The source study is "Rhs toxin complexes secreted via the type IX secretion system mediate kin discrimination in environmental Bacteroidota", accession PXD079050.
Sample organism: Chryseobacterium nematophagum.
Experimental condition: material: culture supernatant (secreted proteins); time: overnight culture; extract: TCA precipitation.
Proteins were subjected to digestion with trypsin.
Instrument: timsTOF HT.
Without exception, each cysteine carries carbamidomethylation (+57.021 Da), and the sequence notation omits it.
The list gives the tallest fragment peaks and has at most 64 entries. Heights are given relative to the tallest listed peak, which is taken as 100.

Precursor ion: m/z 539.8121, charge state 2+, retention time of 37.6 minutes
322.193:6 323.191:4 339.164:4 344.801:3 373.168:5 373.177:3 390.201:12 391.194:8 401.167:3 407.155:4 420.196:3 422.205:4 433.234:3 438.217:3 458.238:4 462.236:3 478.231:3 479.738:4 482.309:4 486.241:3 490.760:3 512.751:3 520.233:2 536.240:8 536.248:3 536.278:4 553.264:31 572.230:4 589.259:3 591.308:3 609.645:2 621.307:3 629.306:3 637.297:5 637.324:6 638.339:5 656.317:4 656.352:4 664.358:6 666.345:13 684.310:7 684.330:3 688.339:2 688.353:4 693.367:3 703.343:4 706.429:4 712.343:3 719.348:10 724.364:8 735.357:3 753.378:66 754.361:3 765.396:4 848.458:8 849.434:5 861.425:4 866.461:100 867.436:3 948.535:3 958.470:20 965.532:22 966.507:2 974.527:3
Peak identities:
373.17,y3-NH3
390.20,y3
407.16,internal-YNE
478.23,internal-SLYN
536.24,y4-NH3
553.26,y4
666.35,y5
753.38,y6
848.46,y7-H2O
849.43,y7-NH3
866.46,y7
965.53,y8
Ranking: {"IVLSLYNEK": 0.99}
Chemical formula: C50H83N11O15; Calculated mass: 1077.6070 Da; Matched intensity: 56%; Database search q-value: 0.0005; Taxon: Chryseobacterium nematophagum; Measured neutral mass: 1077.610 Da